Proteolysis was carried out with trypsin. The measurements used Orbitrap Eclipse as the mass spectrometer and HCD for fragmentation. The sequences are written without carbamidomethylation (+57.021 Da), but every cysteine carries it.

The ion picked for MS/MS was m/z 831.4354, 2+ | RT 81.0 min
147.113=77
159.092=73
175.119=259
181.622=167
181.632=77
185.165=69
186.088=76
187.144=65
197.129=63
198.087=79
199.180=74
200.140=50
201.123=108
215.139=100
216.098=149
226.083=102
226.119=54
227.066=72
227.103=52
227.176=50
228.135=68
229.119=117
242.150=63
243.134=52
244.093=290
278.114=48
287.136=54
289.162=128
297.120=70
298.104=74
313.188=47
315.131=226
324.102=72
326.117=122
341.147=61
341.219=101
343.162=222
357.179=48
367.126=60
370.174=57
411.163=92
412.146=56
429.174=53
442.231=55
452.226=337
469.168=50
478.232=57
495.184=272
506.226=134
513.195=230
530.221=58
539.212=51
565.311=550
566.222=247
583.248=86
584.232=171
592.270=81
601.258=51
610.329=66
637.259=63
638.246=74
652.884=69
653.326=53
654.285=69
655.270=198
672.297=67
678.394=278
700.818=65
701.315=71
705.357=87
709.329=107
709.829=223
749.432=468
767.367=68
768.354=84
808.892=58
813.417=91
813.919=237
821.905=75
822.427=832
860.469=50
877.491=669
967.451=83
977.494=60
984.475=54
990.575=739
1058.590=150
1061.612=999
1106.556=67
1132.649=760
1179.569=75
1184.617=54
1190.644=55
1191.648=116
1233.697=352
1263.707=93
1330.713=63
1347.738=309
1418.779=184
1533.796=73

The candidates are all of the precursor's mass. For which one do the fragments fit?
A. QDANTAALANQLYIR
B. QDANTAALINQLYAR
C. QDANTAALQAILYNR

Selected: C, QDANTAALQAILYNR.

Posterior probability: 0.99
Ion assignments: 1061.612 (y(9)) | 822.427 (prec-H2O++) | 1132.649 (y(10)) | 990.575 (y(8)) | 877.491 (y(7)) | 565.311 (y(4)) | 749.432 (y(6)) | 1233.697 (y(11)) | 452.226 (y(3)) | 1347.738 (y(12)) | 244.093 (b(2)) | 678.394 (y(5)) | 175.119 (y(1)) | 513.195 (b(5)-NH3) | 315.131 (b(3)) | 655.270 (b(7)-NH3) | 1418.779 (y(13)) | 584.232 (b(6)-NH3) | 216.098 (a(2)) | 289.162 (y(2)) | 226.083 (b(2)-H2O) | 411.163 (b(4)-H2O) | 583.248 (b(6)-H2O) | 768.354 (b(8)-NH3) | 967.451 (b(10)-NH3) | 186.088 (AN internal) | 298.104 (b(3)-NH3) | 199.180 (IL-CO internal) | 1533.796 (y(14)) | 227.066 (b(2)-NH3) | 297.120 (b(3)-H2O) | 654.285 (b(7)-H2O) | 767.367 (b(8)-H2O) | 672.297 (b(7)) | 1330.713 (y(12)-NH3) | 242.150 (LQ internal) | 530.221 (b(5)) | 412.146 (b(4)-NH3) | 984.475 (b(10)) | 287.136 (a(3)) | 429.174 (b(4)) | 601.258 (b(6)) | 860.469 (y(7)-NH3) | 227.176 (IL internal) | 278.114 (YN internal) | 313.188 (ALQ internal)